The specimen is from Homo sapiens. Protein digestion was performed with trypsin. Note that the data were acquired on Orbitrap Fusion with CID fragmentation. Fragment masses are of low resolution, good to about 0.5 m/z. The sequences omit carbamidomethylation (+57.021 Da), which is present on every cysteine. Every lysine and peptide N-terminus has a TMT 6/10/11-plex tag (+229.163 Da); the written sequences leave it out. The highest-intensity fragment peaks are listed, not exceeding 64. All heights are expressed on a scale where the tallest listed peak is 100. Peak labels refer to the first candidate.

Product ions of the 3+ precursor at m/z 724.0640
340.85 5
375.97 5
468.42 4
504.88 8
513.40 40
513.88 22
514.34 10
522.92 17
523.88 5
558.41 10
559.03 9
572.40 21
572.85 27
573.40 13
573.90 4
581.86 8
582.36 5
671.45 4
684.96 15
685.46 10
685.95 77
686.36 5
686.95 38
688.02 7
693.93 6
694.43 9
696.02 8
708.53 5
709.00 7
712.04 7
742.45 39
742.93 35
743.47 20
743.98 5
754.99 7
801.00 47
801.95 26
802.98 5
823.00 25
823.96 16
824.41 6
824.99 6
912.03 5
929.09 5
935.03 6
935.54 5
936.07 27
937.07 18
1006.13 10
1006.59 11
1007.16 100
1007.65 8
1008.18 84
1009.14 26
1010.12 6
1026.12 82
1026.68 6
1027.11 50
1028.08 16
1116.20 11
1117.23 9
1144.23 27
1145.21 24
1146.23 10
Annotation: [(375.97, "y1 +K"), (522.92, "y2 +F"), (685.95, "y3 +Y"), (801.00, "y4 +N(deam)"), (929.09, "y5 +Q"), (1026.12, "y6 +P"), (513.40, "y6++"), (581.86, "y7++ +H"), (935.03, "y13++"), (823.00, "b5"), (936.07, "b6 +L"), (1007.16, "b7 +A"), (1144.23, "b8 +H"), (572.40, "b8++"), (684.96, "b10++ +PQ"), (742.45, "b11++ +N(deam)"), (912.03, "y5-NH3"), (696.02, "a4"), (523.88, "y2 iso1"), (801.95, "y4 iso1"), (937.07, "b6 iso1"), (1145.21, "b8 iso1")]
Proposed peptide: AFFEVLAHPQN(deam)YFK
Estimated probability: 85%
Next best: AFFEVLAHPQ(deam)NYFK [10%]
The doubt is over which residue is modified.
Mods: deamidation on N11 | Formula: C100[13C]8H154N20[15N]2O25 | Calculated mass: 2169.1665 Da | Error: +1.7 ppm | Bonds covered: 10 of 13 | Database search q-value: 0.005 | From protein: Signal peptide, CUB and EGF-like domain-containing protein 3 (SCUBE3, Q8IX30) | Residues: 951-964 | Protein's organism: Homo sapiens | Stretches of unproven order: F2-V5